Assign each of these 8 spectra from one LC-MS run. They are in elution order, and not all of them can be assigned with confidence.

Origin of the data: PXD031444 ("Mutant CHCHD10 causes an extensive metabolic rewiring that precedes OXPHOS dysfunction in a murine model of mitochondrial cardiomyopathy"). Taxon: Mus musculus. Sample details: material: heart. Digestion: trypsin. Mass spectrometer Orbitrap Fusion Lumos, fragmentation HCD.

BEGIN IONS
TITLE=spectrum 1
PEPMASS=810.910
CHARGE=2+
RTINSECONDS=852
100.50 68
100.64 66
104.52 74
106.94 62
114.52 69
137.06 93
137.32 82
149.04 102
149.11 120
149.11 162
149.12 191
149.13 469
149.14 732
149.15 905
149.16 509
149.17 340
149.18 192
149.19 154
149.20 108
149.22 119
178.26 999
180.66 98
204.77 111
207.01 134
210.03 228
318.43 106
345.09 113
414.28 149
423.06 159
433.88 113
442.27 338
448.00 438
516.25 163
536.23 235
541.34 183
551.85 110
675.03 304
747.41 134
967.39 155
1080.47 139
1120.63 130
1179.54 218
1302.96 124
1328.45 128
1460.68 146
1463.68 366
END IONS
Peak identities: 536.23: y4; 967.39: y9; 1080.47: y10; 1179.54: y11; 442.27: b1; 541.34: b2; 414.28: a1
Possible sequences:
1) [+304.2071]-HVLTGSADNSC[+57.0215]R - fairly high

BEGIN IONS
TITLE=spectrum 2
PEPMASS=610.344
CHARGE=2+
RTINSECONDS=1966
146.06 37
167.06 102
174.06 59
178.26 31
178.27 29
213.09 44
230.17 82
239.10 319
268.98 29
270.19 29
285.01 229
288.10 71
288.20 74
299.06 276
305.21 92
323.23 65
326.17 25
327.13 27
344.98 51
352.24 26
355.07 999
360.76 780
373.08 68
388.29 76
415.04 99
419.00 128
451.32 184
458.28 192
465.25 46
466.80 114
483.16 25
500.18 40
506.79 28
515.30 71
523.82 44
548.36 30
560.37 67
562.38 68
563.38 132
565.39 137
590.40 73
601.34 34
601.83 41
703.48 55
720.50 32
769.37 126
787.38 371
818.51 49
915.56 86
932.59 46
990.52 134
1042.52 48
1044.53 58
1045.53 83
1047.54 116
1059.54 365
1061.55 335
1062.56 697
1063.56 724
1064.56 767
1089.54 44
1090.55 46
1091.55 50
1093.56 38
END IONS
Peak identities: 451.32: y1; 720.50: y3; 932.59: y5; 466.80: y5++; 523.82: y6++; 174.06: b1; 288.10: b2; 500.18: b4; 769.37: b6; 590.40: y2-NH3; 703.48: y3-NH3; 818.51: y4-NH3; 915.56: y5-NH3; 458.28: y5-NH3++; 515.30: y6-NH3++; 483.16: b4-NH3; 146.06: a1; 601.34: precursor-H2O++; 601.83: precursor-NH3++; 305.21: tag ion
Possible sequences:
1) [+42.0106]-MNPDLRK[+304.2071] - fairly high

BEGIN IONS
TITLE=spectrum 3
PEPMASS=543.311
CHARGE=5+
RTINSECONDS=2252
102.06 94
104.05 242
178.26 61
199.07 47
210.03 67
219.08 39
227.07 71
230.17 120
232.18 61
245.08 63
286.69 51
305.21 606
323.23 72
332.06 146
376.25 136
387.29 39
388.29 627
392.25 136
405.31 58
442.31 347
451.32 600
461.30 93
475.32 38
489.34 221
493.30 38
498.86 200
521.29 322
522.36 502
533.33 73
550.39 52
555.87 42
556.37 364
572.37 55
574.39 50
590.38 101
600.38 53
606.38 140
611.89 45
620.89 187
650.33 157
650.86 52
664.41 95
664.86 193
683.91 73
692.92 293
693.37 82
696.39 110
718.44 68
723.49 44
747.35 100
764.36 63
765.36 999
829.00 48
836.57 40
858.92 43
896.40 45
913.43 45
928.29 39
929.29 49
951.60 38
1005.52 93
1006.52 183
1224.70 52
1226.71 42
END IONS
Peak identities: 451.32: y1; 442.31: y2++; 498.86: y3++; 556.37: y4++; 620.89: y5++; 664.41: y6++; 692.92: y7++; 606.38: y8+++; 392.25: b1; 521.29: b2; 650.33: b3; 765.36: b4; 896.40: b5; 664.86: b6++; 693.37: b7++; 858.92: b10++; 611.89: y5-H2O++; 683.91: y7-H2O++; 747.35: b4-H2O; 493.30: a2; 227.07: internal ED-H2O; 245.08: internal ED; 102.06: immonium E; 104.05: immonium M; 305.21: tag ion
Possible sequences:
1) [+304.2071]-SEEDMK[+304.2071]GSEDLK[+304.2071]K[+304.2071] - high

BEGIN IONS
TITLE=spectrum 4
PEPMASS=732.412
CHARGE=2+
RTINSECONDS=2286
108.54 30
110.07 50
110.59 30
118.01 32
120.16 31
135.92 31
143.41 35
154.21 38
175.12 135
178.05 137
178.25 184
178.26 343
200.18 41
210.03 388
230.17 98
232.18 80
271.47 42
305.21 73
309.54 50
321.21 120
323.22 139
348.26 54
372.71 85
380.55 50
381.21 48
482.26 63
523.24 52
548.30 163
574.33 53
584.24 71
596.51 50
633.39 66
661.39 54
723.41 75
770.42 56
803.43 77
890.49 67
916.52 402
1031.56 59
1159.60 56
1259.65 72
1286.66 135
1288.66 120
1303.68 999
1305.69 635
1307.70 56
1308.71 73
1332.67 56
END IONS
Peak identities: 175.12: y1; 574.33: y6; 803.43: y8; 916.52: y9; 1031.56: y10; 548.30: b3; 661.39: b4; 890.49: b6; 1159.60: b10-NH3; 633.39: a4; 723.41: precursor-H2O++; 305.21: tag ion
Possible sequences:
1) [+304.2071]-GADLTQAGASLR - fairly high

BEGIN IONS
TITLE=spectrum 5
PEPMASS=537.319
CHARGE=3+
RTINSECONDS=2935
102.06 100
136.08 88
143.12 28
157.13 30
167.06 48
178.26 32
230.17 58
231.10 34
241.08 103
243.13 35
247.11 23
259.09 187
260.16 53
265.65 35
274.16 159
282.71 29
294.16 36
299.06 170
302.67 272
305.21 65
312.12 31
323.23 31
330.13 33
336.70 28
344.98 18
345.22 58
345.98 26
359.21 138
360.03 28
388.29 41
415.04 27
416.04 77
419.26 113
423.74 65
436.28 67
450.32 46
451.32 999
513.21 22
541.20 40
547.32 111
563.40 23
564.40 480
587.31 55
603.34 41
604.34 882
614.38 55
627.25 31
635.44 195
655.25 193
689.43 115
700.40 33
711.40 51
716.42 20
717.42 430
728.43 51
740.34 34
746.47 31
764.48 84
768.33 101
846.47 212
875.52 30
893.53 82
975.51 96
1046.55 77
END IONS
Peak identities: 451.32: y1; 564.40: y2; 282.71: y2++; 635.44: y3; 764.48: y4; 893.53: y5; 419.26: b1; 547.32: b2; 604.34: b3; 717.42: b4; 846.47: b5; 975.51: b6; 1046.55: b7; 746.47: y4-H2O; 875.52: y5-H2O; 587.31: b3-NH3; 700.40: b4-NH3; 689.43: a4; 231.10: internal EE-CO; 241.08: internal EE-H2O; 243.13: internal IE; 259.09: internal EE; 312.12: internal EEA-H2O; 330.13: internal EEA; 102.06: immonium E; 305.21: tag ion
Possible sequences:
1) [+304.2071]-NQGIEEALK[+304.2071] - high

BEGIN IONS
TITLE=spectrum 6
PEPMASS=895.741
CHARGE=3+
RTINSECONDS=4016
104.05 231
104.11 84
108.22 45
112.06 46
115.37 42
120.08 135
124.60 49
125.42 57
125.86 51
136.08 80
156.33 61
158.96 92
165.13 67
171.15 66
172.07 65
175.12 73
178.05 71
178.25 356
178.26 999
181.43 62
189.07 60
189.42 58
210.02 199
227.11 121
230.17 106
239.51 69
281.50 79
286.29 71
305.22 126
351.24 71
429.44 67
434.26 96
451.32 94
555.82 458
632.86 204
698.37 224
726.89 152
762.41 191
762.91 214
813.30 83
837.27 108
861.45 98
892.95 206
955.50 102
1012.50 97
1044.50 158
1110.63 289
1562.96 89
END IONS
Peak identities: 434.26: b1; 1110.63: b4; 555.82: b4++; 632.86: b6++; 698.37: b7++; 726.89: b8++; 762.41: b9++; 892.95: b12++; 172.07: internal GGG; 104.05: immonium M; 120.08: immonium F; 305.22: tag ion; 762.91: b9++ M+1
Possible sequences:
1) [+304.2071]-EEK[+304.2071]DPGMGAM[+15.9949]GGMGGGMGGGMF - medium
2) [+304.2071]-EEK[+304.2071]DPGMGAMGGMGGGMGGGM[+15.9949]F - very low
3) [+304.2071]-EEK[+304.2071]DPGMGAMGGM[+15.9949]GGGMGGGMF - very low
4) [+304.2071]-EEK[+304.2071]DPGMGAMGGMGGGM[+15.9949]GGGMF - very low
Same sequence; the site is what is uncertain.

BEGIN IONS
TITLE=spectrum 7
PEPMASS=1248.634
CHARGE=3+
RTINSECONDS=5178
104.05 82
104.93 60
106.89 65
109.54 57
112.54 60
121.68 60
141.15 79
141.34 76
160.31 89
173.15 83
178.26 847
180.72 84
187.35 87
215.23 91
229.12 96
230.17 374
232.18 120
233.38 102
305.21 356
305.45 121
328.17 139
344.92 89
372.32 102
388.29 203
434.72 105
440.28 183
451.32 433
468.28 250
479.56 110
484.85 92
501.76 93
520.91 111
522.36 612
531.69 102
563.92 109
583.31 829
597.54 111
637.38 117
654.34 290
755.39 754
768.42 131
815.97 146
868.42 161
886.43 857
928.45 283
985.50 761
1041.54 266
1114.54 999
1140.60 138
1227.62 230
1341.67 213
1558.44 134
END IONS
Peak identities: 451.32: y1; 522.36: y2; 637.38: y3; 768.42: y4; 928.45: y5; 1041.54: y6; 1140.60: y7; 468.28: b1; 583.31: b2; 654.34: b3; 755.39: b4; 886.43: b5; 985.50: b6; 1114.54: b7; 1227.62: b8; 1341.67: b9; 868.42: b5-H2O; 440.28: a1; 229.12: internal VE; 328.17: internal PMV; 104.05: immonium M; 305.21: tag ion
Possible sequences:
1) [+304.2071]-YDATMVEINPMVEDSDGK[+304.2071]VLC[+57.0215]MDAK[+304.2071] - high

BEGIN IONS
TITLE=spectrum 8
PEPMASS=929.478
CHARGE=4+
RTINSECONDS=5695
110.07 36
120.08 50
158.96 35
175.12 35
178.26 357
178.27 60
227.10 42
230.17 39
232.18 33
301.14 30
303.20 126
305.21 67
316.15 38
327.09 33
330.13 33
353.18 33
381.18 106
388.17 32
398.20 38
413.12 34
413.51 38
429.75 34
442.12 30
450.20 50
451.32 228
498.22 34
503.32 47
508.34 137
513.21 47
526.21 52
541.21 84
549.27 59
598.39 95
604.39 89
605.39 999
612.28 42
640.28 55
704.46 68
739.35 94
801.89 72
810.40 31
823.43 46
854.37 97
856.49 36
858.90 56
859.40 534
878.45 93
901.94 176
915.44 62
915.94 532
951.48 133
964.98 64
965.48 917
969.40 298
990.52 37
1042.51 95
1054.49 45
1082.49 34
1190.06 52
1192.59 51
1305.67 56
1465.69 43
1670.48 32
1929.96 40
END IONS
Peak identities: 451.32: y1; 508.34: y2; 605.39: y3; 303.20: y3++; 704.46: y4; 878.45: b6; 1192.59: b8; 1305.67: b9; 1465.69: b10; 801.89: b11++; 859.40: b12++; 915.94: b13++; 1929.96: b14; 965.48: b14++; 1042.51: b16++; 227.10: internal PE; 330.13: internal VDD; 381.18: internal PGPE; 413.12: internal C[+57.0215]HD; 526.21: internal LC[+57.0215]HD; 541.21: internal PGPEC[+57.0215]; 640.28: internal PGPEC[+57.0215]V; 110.07: immonium H; 305.21: tag ion
Possible sequences:
1) [+304.2071]-EASTGQWQLC[+57.0215]HDLVPGPEC[+57.0215]VVDDLVPGK[+304.2071] - fairly high